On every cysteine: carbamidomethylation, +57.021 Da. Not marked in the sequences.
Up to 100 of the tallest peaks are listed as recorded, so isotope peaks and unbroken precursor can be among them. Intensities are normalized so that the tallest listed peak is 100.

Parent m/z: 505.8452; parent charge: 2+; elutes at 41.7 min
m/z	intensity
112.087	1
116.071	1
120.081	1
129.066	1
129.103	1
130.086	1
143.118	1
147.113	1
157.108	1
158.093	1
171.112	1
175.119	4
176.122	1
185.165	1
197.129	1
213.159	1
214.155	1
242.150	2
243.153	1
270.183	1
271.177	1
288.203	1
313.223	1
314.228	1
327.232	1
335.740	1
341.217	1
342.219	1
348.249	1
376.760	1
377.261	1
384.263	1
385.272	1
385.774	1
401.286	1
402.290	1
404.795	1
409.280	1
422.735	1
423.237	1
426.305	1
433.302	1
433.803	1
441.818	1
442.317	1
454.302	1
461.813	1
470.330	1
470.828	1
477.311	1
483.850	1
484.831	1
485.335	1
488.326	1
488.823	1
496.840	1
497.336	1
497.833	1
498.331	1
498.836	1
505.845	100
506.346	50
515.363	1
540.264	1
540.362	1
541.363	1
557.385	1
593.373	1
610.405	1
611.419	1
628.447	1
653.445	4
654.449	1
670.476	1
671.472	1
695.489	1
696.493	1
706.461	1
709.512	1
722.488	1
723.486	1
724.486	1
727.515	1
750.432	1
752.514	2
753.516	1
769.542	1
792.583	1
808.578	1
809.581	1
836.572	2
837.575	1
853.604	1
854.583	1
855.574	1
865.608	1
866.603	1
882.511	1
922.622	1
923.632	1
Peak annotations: 175.12 y1 +R, 288.20 y2 +L, 401.29 y3 +L, 557.39 y4 +R, 670.48 y5 +L, 335.74 y5^2+, 769.54 y6 +V, 385.27 y6^2+, 441.82 y7^2+ +L, 470.33 y8^2+ +G, 129.07 b2 +AG, 242.15 b3 +L, 341.22 b4 +V, 454.30 b5 +L, 610.41 b6 +R, 723.49 b7 +L, 836.57 b8 +L, 157.11 y1-H2O, 158.09 y1-NH3, 271.18 y2-NH3, 384.26 y3-NH3, 540.36 y4-NH3, 653.45 y5-NH3, 327.23 y5-NH3^2+, 752.51 y6-NH3, 376.76 y6-NH3^2+, 865.61 y7-NH3, 433.30 y7-NH3^2+, 922.62 y8-NH3, 461.81 y8-NH3^2+, 593.37 b6-NH3, 706.46 b7-NH3, 214.16 a3, 313.22 a4, 426.31 a5, 695.49 a7, 808.58 a8, 496.84 precursor-H2O^2+, 497.34 precursor-NH3^2+, 505.85 precursor^2+, 143.12 int GL-CO, 171.11 int GL, 185.17 int LV-CO, 213.16 int LV, 270.18 int GLV, 112.09 imm(R-NH3), 176.12 y1 iso1, 243.15 b3 iso1, 314.23 a4 iso1, 342.22 b4 iso1, 377.26 y6-NH3^2+ iso1, 385.77 y6^2+ iso1, 402.29 y3 iso1, 433.80 y7-NH3^2+ iso1, 442.32 y7^2+ iso1, 470.83 y8^2+ iso1, 497.83 precursor-NH3^2+ iso1, 498.33 precursor-NH3^2+ iso2, 498.84 precursor-NH3^2+ iso3, 506.35 precursor^2+ iso1, 541.36 y4-NH3 iso1, 654.45 y5-NH3 iso1, 696.49 a7 iso1, 724.49 b7 iso1, 753.52 y6-NH3 iso1, 809.58 a8 iso1, 837.58 b8 iso1, 866.60 y7-NH3 iso1, 923.63 y8-NH3 iso1
Interpretation: AGLVLRLLR
Estimated confidence: 0.99
Mods: none
Chemical formula: C46H87N15O10
Share of listed intensity explained: 97%
Order taken from the database: none

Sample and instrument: The sample: run type: standard. Peptides were fragmented with HCD. Source: synthetic peptides.